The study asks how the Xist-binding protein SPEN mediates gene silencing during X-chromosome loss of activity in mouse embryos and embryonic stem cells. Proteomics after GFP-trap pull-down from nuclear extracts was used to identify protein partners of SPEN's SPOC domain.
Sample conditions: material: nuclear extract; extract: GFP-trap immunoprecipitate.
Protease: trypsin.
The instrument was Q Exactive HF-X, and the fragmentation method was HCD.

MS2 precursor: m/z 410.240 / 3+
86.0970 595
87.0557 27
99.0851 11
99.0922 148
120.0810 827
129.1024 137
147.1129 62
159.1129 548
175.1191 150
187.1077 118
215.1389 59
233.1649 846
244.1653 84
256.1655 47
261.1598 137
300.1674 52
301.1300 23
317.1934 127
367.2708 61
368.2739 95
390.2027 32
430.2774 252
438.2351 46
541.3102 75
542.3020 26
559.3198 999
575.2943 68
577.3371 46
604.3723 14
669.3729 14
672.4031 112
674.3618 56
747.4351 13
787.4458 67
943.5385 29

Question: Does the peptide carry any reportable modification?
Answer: The answer is no.

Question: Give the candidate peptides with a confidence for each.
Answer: SVVGVLVHYQK (secure)

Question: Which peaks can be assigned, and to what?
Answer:
ion	m/z
imm L/I	86.10
y1-H2O	129.10
y1	147.11
a2	159.11
b2	187.11
internal VVG	256.17
y3	438.24
y4	575.29
y5	674.36
y6	787.45
y8	943.54

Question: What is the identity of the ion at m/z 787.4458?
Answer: At m/z 787.4458: y6, corresponding to the last 6 residues (LVHYQK), charge 1+.

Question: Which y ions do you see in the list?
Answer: y1, y3, y4, y5, y6 and y8.

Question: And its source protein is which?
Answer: Zinc finger protein 462 (Znf462, B1AWL2), residues 1118 to 1128.